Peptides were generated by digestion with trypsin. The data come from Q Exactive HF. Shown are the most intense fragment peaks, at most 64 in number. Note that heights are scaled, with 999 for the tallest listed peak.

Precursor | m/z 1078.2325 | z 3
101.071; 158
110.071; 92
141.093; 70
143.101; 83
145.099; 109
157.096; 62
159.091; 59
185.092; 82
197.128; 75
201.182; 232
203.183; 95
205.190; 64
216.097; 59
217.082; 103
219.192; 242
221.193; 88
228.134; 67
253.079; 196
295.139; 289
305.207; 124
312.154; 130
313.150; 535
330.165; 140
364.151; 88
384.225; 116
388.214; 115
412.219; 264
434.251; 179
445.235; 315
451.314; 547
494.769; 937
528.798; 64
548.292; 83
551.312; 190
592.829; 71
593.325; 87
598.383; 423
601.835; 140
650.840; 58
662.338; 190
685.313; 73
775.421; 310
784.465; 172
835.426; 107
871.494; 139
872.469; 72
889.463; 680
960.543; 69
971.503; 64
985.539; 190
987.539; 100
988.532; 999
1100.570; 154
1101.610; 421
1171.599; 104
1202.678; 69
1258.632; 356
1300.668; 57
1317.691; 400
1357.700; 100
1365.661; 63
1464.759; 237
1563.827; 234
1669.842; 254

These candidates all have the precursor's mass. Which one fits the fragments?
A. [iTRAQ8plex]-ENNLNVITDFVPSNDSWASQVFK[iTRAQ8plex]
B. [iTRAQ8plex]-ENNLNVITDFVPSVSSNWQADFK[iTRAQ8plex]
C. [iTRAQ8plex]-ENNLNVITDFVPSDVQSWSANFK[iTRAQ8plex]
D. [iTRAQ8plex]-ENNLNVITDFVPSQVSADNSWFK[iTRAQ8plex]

Answer: D ([iTRAQ8plex]-ENNLNVITDFVPSQVSADNSWFK[iTRAQ8plex]). The counts of b and y ions that match are 15 for A, 16 for B, 16 for C and 21 for D.

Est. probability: 99%
Explained peaks: 988.532 is b6; 889.463 is b5; 451.314 is y1; 313.150 is internal PSQ; 598.383 is y2; 1101.610 is b7; 1317.691 is b9; 1258.632 is y8; 775.421 is b4; 295.139 is internal PSQ-H2O; 412.219 is internal VPSQ; 1669.842 is y12; 1464.759 is b10; 1563.827 is b11; 985.539 is y5; 662.338 is b3; 434.251 is b1; 784.465 is y3; 101.071 is immonium Q; 1100.570 is y6; 330.165 is internal ITD; 871.494 is y4; 312.154 is internal ITD-H2O; 384.225 is y3-NH3++; 835.426 is y12++; 1171.599 is y7; 217.082 is internal TD; 1357.700 is y9; 364.151 is internal TDF; 548.292 is b2; 185.092 is internal PS; 197.128 is internal VP; 960.543 is a6; 228.134 is internal NL; 971.503 is b6-NH3; 157.096 is internal PS-CO; 159.091 is immonium W; 216.097 is internal SQ; 1300.668 is b9-NH3